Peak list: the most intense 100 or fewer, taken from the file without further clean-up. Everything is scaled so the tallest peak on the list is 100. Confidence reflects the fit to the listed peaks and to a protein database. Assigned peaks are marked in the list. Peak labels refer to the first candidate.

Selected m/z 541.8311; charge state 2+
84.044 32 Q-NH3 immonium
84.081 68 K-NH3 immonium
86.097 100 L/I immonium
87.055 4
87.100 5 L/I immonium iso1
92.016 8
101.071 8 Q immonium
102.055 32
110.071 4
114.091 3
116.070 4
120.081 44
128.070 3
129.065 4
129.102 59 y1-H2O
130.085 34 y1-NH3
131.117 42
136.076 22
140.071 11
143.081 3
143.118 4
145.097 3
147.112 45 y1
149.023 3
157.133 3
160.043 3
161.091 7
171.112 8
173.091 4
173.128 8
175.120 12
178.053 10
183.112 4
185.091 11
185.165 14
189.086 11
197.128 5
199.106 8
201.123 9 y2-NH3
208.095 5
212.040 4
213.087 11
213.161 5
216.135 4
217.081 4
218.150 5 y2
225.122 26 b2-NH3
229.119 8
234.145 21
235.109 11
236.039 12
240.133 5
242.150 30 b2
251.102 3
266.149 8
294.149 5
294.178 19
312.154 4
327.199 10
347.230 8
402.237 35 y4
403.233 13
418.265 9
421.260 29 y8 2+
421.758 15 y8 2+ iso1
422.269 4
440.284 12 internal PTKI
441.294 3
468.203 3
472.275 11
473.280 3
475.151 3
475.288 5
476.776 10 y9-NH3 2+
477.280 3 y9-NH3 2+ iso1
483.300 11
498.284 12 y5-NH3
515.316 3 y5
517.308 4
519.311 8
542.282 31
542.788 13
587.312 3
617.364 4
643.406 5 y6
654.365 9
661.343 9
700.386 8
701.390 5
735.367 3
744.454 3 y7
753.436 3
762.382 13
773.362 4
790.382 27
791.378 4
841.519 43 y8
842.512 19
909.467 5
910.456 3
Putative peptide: LQPTKIPSAK (confidence 0.99)
Mods: none; Chemical formula: C49H87N13O14; Calculated mass: 1081.6495 Da; Error: -1.8 ppm; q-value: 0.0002; Protein: C-4 methylsterol oxidase ERG25 (ERG25, P53045); Protein positions: 87-96; Organism: Saccharomyces cerevisiae; Measured neutral mass: 1081.648 Da; Stretches of unproven order: L1-Q2, P7-S8

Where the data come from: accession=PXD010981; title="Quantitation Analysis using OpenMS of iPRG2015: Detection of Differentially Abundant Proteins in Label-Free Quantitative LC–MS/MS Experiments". Organism: Saccharomyces cerevisiae. The protease used was trypsin. Run on Q Exactive, fragmented with HCD.